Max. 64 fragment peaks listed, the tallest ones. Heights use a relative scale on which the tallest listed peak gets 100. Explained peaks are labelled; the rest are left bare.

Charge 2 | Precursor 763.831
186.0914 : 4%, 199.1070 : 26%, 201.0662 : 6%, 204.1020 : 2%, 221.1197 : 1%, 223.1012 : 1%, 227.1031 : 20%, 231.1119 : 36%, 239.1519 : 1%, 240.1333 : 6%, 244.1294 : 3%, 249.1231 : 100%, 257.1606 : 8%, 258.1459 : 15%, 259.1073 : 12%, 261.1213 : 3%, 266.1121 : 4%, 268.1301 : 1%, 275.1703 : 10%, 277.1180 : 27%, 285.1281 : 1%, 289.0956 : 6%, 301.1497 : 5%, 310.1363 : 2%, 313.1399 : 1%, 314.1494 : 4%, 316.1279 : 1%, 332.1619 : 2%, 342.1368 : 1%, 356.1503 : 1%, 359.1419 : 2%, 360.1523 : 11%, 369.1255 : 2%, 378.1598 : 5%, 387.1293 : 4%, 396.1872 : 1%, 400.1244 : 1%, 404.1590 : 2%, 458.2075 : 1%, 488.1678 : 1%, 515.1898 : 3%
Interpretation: unknown
Neutral mass: 1525.647 Da

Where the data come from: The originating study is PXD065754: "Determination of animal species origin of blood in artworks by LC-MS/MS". Experimental condition: extract: tryptic peptide digest. Protease used: trypsin. The mass spectrometer was timsTOF HT.